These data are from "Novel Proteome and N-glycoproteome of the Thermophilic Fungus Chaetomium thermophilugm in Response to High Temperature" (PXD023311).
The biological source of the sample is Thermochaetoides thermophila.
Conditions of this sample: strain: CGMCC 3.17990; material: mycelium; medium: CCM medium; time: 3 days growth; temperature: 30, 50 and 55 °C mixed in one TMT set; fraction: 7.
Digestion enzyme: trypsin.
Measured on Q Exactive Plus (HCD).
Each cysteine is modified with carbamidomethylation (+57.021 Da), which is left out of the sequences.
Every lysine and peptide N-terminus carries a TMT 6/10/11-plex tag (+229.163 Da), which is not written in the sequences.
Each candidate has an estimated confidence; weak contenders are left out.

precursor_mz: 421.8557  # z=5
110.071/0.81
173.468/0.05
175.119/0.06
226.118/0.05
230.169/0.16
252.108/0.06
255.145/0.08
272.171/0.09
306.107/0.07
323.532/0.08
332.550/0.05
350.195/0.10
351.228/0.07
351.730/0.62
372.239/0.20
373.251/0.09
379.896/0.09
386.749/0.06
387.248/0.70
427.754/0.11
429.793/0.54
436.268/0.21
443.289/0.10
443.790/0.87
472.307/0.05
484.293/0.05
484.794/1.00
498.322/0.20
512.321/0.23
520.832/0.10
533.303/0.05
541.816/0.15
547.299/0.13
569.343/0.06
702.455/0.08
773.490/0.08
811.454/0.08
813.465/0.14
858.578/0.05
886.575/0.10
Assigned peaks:
y6^2+: 484.794
b4^2+: 443.790
immonium H: 110.071
b3^2+: 387.248
b2^2+: 351.730
b5^2+: 512.321
y5^2+: 436.268
y4^2+: 372.239
tag ion: 230.169
y7^2+: 541.816
y5-17^2+: 427.754
b4: 886.575
y2: 272.171
b6^3+: 379.896
y6^3+: 323.532
b3: 773.490
y2-17: 255.145
b2: 702.455
int(HN): 252.108
b6^2+: 569.343
y1: 175.119
int(PQ): 226.118
int(NK): 472.307
y7-17^2+: 533.303
a4: 858.578
Rank 1: KDALHNPQNKPR
ID confidence: 99%
Lower-ranked matches: none
Molecular formula: C84[13C]12H160N25[15N]3O24; Monoisotopic mass: 2104.2474 Da; Error: -2.5 ppm; Share of listed intensity explained: 77%; Bond coverage: 9 of 11; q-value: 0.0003; Neutral mass: 2104.242 Da; Order not fixed by the main ion series: K1-D2, N9-K10